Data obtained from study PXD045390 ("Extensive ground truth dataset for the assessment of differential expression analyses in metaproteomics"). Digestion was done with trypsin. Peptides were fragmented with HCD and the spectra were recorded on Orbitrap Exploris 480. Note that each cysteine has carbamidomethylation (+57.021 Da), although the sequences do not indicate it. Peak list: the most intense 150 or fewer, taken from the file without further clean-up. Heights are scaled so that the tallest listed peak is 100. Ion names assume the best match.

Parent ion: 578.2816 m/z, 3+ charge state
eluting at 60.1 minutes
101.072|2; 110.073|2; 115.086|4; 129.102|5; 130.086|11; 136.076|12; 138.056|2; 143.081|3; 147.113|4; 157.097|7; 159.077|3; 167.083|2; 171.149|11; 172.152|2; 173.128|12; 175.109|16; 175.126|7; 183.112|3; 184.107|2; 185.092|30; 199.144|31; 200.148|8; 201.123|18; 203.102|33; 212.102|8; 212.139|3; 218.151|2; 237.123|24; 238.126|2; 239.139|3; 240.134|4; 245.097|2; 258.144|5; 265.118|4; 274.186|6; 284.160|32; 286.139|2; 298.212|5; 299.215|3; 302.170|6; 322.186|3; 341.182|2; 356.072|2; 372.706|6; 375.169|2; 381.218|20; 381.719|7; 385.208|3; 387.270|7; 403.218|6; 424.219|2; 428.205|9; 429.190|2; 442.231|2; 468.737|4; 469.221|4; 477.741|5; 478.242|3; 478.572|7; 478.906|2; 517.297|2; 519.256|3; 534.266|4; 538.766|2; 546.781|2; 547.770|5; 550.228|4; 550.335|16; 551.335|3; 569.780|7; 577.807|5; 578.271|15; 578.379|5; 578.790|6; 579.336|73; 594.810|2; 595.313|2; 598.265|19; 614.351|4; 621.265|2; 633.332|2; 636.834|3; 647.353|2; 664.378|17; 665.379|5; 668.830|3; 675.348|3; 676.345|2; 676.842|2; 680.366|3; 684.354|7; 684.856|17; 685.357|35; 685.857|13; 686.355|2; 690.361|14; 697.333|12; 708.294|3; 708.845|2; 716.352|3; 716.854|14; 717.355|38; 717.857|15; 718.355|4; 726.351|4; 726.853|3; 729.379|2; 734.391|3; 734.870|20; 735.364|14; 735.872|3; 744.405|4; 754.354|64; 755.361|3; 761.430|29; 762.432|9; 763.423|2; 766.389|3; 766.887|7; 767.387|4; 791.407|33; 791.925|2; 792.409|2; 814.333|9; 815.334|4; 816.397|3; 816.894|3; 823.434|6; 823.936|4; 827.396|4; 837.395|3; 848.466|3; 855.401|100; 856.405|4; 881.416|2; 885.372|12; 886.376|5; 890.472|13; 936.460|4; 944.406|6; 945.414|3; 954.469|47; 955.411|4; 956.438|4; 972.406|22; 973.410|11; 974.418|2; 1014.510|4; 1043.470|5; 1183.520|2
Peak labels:
* 136.076 = immonium Y
* 237.123 = a2
* 238.126 = a2 isotope
* 265.118 = b2
* 274.186 = y2
* 372.706 = y6-NH3 2+
* 375.169 = internal PNY
* 381.218 = y6 2+
* 381.719 = y6 2+ isotope
* 387.270 = y3
* 550.228 = internal YRDD
* 550.335 = y4
* 551.335 = y4 isotope
* 598.265 = internal YYRD
* 647.353 = y5-NH3
* 664.378 = y5
* 665.379 = y5 isotope
* 726.351 = y12-NH3 2+
* 726.853 = y12-NH3 2+ isotope
* 734.870 = y12 2+
* 744.405 = y6-NH3
* 761.430 = y6
* 762.432 = y6 isotope
* 814.333 = b6
* 815.334 = b6 isotope
* 816.397 = y13 2+
* 816.894 = y13 2+ isotope
* 848.466 = y7
* 885.372 = b7
* 886.376 = b7 isotope
* 944.406 = a8
* 945.414 = a8 isotope
* 972.406 = b8
* 973.410 = b8 isotope
* 974.418 = b8 2nd isotope
Possible peptides:
1. TYYRDDASPNYIVR (confident)
Modified residues: none
Mass error: +0.8 ppm
Intensity explained: 23%
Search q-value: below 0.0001
Stretches of unproven order: Y3-D6, V13-R14